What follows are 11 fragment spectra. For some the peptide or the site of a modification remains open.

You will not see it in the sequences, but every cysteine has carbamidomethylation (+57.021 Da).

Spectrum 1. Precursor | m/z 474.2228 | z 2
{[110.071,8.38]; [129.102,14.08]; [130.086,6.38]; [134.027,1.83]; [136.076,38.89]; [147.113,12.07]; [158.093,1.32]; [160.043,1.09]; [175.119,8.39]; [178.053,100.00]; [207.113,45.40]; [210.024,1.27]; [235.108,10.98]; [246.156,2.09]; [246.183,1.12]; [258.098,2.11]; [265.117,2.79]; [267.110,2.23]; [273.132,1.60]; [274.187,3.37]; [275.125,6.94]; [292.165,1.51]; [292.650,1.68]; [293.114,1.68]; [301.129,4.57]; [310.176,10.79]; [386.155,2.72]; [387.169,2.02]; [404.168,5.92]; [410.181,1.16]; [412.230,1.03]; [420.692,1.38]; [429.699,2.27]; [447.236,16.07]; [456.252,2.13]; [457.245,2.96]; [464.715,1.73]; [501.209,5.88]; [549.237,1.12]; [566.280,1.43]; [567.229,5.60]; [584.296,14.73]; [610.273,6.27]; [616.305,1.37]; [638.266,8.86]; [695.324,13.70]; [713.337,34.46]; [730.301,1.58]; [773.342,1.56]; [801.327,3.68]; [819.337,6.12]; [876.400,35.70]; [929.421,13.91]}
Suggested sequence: AYEHHYK
Estimated probability: 0.99
Next best: -
Calculated mass: 946.4297 Da; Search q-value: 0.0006; Cleavage: one end was not made by the enzyme
Fragment ions: a2 (207.113), Imm-Y (136.076), y6 (876.400), y5 (713.337), y3 (447.236), y4 (584.296), y1-H2O (129.102), y5-H2O (695.324), y1 (147.113), b2 (235.108), y2 (310.176), b5 (638.266), Imm-H (110.071), int HH (275.125), y1-NH3 (130.086), a5 (610.273), int EHH (404.168), b4 (501.209), int YEHH (567.229), int HY (301.129), b6 (801.327), int YE-CO (265.117), int EHH-H2O (386.155), y6-H2O 2+ (429.699), int EH (267.110), int YE (293.114), y4 2+ (292.650), int HY-CO (273.132), y2-H2O (292.165), y4-H2O (566.280)

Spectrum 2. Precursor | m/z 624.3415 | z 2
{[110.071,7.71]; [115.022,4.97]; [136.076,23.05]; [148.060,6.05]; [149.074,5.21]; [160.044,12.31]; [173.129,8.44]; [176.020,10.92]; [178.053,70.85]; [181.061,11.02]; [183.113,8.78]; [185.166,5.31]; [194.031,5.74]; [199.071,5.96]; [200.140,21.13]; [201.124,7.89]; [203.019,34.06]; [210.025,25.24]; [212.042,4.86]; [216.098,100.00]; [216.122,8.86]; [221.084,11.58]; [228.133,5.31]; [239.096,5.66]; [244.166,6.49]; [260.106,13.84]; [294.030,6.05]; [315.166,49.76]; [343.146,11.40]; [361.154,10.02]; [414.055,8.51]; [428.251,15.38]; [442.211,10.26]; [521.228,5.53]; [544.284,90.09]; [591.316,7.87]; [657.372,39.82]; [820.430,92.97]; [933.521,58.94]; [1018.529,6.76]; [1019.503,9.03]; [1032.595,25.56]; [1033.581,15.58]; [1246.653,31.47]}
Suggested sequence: SQVLYLPGQSR
Estimated probability: 0.99
Next best: -
Calculated mass: 1246.6670 Da; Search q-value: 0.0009; Cleavage: one end was not made by the enzyme
Fragment ions: b2 (216.098), y7 (820.430), y5 (544.284), y8 (933.521), b3 (315.166), y6 (657.372), y9 (1032.595), Imm-Y (136.076), int QV-CO (200.140), b4 (428.251), b5 (591.316), b2-NH3 (199.071), int QV (228.133)

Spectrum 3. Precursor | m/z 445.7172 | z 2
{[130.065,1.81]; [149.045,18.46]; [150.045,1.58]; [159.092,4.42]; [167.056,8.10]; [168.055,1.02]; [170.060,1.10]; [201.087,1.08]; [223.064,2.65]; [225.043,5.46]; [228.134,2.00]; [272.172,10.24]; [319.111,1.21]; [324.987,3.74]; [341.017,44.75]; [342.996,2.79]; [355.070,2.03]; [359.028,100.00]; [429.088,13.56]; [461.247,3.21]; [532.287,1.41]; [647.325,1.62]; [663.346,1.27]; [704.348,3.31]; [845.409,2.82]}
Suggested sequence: WGWTQGR
Estimated probability: 0.80
Next best: something unlisted (prob. 0.20)
Fragment ions: Imm-W (159.092), y6 (704.348), y4 (461.247), y5 (647.325)

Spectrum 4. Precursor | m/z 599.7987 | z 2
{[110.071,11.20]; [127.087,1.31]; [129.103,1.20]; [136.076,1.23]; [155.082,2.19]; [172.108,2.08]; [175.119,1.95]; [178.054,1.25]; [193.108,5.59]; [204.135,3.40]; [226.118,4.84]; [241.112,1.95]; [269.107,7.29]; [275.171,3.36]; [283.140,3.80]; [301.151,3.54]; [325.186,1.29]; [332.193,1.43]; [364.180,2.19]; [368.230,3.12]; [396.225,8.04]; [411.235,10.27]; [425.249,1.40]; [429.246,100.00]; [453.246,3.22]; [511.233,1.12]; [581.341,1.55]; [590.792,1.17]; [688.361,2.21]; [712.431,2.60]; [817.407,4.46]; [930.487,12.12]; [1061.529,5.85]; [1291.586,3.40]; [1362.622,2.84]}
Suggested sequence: HMLESPESLR
Estimated probability: 0.99
Next best: -
Calculated mass: 1197.5812 Da; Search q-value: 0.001; Cleavage: one end was not made by the enzyme
Fragment ions: y8 (930.487), Imm-H (110.071), b2 (269.107), y9 (1061.529), y7 (817.407), y6 (688.361), b3-H2O (364.180), a2 (241.112), y1 (175.119), precursor-H2O 2+ (590.792), b4 (511.233)

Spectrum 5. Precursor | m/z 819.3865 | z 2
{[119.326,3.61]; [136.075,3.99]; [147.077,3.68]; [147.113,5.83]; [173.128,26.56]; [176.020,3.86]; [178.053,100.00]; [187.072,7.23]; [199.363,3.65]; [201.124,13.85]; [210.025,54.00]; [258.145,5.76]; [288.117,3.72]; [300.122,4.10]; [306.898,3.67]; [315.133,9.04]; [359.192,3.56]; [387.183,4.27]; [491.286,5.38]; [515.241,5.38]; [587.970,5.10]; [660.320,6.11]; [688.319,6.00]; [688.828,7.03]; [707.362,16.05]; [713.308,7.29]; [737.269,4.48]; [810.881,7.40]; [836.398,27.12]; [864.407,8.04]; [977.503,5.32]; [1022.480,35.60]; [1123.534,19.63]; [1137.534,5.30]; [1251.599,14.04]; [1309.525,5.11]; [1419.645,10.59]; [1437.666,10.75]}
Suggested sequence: SLGEQTWESEGSSIK
Estimated probability: 0.99
Next best: -
Calculated mass: 1636.7580 Da; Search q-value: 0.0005; Cleavage: one end was not made by the enzyme
Fragment ions: y9 (1022.480), y8 (836.398), a2 (173.128), y10 (1123.534), y7 (707.362), y11 (1251.599), b2 (201.124), y13 (1437.666), y13-H2O (1419.645), int GEQ (315.133), precursor-NH3 2+ (810.881), int GE (187.072), y1 (147.113), b3 (258.145), b5 (515.241), y5 (491.286), b4 (387.183), a4 (359.192)

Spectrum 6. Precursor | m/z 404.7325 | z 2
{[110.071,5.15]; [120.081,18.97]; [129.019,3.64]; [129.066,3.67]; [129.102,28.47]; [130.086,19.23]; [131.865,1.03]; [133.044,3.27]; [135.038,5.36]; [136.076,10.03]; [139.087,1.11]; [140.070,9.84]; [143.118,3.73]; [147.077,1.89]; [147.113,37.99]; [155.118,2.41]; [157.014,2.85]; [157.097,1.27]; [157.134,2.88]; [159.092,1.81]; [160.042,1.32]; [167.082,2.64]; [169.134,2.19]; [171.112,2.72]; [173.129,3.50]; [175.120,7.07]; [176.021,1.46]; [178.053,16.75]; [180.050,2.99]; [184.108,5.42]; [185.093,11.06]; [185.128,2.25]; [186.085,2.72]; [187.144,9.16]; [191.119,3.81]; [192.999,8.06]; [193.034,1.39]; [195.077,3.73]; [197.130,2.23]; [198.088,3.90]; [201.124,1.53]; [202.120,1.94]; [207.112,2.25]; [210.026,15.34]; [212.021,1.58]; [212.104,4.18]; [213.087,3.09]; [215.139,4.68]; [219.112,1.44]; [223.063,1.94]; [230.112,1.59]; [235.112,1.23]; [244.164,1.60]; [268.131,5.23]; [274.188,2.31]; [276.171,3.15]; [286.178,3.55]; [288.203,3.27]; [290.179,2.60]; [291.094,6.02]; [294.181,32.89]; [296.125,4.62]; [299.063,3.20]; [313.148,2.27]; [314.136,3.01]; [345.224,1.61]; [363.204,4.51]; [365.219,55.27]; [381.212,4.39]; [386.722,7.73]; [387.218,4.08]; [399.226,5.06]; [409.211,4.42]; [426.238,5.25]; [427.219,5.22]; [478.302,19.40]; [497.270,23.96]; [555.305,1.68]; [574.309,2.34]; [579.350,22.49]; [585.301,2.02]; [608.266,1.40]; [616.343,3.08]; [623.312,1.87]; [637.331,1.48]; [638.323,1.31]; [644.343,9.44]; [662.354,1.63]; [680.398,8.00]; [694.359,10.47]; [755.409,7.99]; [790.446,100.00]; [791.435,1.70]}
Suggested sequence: QTTLAFK
Estimated probability: 0.99
Next best: -
Calculated mass: 807.4491 Da; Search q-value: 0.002
Fragment ions: y3 (365.219), y1 (147.113), y2 (294.181), y1-H2O (129.102), b5-H2O (497.270), y5 (579.350), y4 (478.302), y1-NH3 (130.086), Imm-F (120.081), b6-H2O (644.343), int TL-CO (187.144), y6 (680.398), b4-H2O (426.238), b4-NH3 (427.219), int TL (215.139), b2-H2O (212.104), int AF-CO (191.119), int TLA (286.178), y2-H2O (276.171), b2-NH3 (213.087), b3-NH3 (314.136), int LA-CO (157.134), y5 2+ (290.179), b3-H2O (313.148), int LA (185.128), int TL-H2O (197.130), a2 (202.120), b6 (662.354), b2 (230.112), int AF (219.112)

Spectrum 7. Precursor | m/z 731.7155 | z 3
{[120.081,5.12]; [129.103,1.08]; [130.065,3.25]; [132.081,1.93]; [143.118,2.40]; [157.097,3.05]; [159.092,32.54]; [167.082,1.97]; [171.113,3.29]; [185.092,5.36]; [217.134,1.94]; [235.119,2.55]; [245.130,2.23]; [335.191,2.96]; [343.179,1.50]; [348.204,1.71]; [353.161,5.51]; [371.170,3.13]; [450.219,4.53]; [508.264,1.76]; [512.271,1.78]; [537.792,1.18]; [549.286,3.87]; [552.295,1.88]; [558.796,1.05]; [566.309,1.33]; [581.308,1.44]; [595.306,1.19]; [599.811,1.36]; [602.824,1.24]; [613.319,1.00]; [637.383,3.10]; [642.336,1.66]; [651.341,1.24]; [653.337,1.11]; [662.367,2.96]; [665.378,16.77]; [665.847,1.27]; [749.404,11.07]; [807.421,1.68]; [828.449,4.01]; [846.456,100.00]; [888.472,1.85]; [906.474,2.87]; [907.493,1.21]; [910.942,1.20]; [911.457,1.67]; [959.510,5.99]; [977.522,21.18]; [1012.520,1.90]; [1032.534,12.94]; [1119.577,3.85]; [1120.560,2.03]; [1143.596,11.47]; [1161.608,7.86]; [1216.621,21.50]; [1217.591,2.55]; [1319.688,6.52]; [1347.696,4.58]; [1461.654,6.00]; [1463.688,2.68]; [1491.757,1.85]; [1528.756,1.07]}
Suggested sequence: VAFPHLPGSAPSWPSLVDTSK
Estimated probability: 0.99
Next best: -
Calculated mass: 2192.1266 Da; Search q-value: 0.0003; Cleavage: one end was not made by the enzyme
Fragment ions: y8 (846.456), y3-H2O 2+ (159.092), y11 (1216.621), b10 (977.522), b6 (665.378), y9 (1032.534), b12-H2O (1143.596), y7 (749.404), b12 (1161.608), a13 (1319.688), b10-H2O (959.510), int PSW-H2O (353.161), int PS (185.092), Imm-F (120.081), b13 (1347.696), y4 (450.219), y8-H2O (828.449), y5 (549.286), y10 (1119.577), b2 (171.113), int PSW (371.170), a6 (637.383), int PS-CO (157.097), y6 (662.367), y3 (335.191), b9 (906.474), int PH (235.119), a2 (143.118), int FP (245.130), int PS-H2O (167.082), int FP-CO (217.134), b5 (552.295), b9-H2O (888.472), int PSLVD (512.271), y9-NH3 2+ (508.264), int PHL (348.204), b12 2+ (581.308), y11-H2O 2+ (599.811), b11 2+ (537.792), y1-H2O (129.103), y15 (1528.756), int PSLVDT (613.319)

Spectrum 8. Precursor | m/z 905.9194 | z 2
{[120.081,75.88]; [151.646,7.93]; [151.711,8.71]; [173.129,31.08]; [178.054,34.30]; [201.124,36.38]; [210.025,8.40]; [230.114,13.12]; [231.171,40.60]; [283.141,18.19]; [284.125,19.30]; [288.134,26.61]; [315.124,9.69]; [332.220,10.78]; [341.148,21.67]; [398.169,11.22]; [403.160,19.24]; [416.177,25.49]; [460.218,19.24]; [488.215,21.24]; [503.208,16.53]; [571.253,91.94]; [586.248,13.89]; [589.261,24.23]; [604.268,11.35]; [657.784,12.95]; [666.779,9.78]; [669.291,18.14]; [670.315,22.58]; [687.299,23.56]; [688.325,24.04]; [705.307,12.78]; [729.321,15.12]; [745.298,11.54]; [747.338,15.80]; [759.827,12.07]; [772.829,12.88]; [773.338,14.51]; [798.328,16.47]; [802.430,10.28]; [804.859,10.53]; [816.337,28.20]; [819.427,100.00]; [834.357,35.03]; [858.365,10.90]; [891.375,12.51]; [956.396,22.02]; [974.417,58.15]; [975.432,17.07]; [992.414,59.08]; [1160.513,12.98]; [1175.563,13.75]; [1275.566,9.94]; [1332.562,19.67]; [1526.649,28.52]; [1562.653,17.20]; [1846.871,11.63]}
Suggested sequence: AASADSTTEGTPADGFTVL
Estimated probability: 0.99
Next best: -
Calculated mass: 1809.8269 Da; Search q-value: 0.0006; Cleavage: one end was not made by the enzyme
Fragment ions: y8 (819.427), Imm-F (120.081), b11 (992.414), b11-H2O (974.417), y2 (231.171), int TV (201.124), b9 (834.357), int TV-CO (173.129), b9-H2O (816.337), b5 (416.177), int PADGFT (589.261), b8-H2O (687.299), int PADG (341.148), int PADGF (488.215), b15 (1332.562), int PAD (284.125), b4-H2O (283.141), b17-H2O (1562.653), b6 (503.208), b7-H2O (586.248), b3 (230.114), b13 (1160.513), b8 (705.307), b10 (891.375), b7 (604.268), b5-H2O (398.169), y3 (332.220)

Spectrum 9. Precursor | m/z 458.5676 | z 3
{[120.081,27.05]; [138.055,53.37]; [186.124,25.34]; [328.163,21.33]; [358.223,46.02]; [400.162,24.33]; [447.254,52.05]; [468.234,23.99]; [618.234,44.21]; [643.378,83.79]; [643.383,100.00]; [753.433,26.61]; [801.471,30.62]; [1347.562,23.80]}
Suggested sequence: AM[Oxidation]FDHIPVGVGSK
Estimated probability: 0.85
Next best: something unlisted (prob. 0.15)
Calculated mass: 1372.6809 Da; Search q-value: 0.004; Cleavage: one end was not made by the enzyme
Fragment ions: y7 (643.378), y5 (447.254), b5 (618.234), Imm-F (120.081), int FDH (400.162)

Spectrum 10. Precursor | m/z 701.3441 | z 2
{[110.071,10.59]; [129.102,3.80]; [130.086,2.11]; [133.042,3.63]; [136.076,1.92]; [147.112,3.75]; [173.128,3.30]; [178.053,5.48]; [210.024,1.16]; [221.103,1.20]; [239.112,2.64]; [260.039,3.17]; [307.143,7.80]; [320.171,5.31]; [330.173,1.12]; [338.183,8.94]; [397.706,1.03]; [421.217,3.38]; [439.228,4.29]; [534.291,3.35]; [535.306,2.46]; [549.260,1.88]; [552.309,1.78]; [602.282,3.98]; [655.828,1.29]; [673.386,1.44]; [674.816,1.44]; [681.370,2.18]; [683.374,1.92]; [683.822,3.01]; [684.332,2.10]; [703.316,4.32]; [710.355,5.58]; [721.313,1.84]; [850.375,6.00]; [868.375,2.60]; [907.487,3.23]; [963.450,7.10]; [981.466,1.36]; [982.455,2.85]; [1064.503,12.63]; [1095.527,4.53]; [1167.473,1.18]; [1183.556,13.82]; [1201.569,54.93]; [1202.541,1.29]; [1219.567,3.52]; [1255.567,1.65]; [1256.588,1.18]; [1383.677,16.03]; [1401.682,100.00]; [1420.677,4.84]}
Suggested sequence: SLHTLFGD[Dehydrated]ELCK
Estimated probability: 0.70
Next best: SLHTLFGDE[Dehydrated]LCK (prob. 0.05); something unlisted (prob. 0.25)
The doubt is over which residue is modified.
Fragment ions, taking the likeliest candidate: precursor (1401.682), y10 (1201.569), y10-H2O (1183.556), y9 (1064.503), Imm-H (110.071), b3 (338.183), y2 (307.143), y8 (963.450), y7 (850.375), b3-H2O (320.171), b10 (1095.527), y6 (703.316), b4 (439.228), y1-H2O (129.102), y1 (147.112), Imm-C(cam) (133.042), b4-H2O (421.217), a2 (173.128), b9 (982.455), int HT (239.112), b6-H2O (681.370), y1-NH3 (130.086), y4 (549.260), b5 (552.309), b11 (1255.567), int HT-H2O (221.103)

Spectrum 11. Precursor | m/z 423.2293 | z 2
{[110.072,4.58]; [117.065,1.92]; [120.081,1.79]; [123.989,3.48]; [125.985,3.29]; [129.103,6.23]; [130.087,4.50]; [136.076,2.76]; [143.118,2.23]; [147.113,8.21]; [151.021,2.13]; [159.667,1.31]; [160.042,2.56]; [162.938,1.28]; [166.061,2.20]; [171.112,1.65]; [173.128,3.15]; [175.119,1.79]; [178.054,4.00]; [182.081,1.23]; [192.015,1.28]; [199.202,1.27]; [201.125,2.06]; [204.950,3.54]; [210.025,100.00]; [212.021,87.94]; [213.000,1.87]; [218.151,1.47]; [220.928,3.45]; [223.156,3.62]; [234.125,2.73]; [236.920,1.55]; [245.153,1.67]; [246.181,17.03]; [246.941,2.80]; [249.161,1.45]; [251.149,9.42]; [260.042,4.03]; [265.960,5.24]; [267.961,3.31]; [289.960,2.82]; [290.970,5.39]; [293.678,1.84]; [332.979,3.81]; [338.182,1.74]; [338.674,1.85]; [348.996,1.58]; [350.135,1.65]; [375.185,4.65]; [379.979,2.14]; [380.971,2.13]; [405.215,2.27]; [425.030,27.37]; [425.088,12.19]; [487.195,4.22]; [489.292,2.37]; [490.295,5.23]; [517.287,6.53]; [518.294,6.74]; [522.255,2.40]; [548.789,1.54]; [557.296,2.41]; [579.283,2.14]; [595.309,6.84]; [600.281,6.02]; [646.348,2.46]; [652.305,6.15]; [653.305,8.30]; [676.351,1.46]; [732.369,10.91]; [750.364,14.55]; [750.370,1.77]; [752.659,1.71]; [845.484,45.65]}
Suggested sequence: LHSFDVK
Estimated probability: 0.45
Next best: something unlisted (prob. 0.55)
Fragment ions: y2 (246.181), y6 (732.369), b2 (251.149), y1 (147.113), y5 (595.309), y1-H2O (129.103), b5 (600.281), Imm-H (110.072), y1-NH3 (130.087), a2 (223.156), b4-H2O 2+ (234.125), Imm-F (120.081), b3 (338.182)

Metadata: organism=Homo sapiens. The study asks how the ubiquitin ligase adaptor SPOP modifies ZMYND8 in clear cell renal cell carcinoma and drives mTOR inhibitor resistance. For this dataset, tagged ZMYND8 was co-expressed with ubiquitin and SPOP in 293T cells and immunopurified (anti-HA or anti-Flag) to map ubiquitination sites. The proteins were cleaved with trypsin. MS/MS acquired on LTQ Orbitrap Elite. Note that fragments of known charge are reported as if singly charged.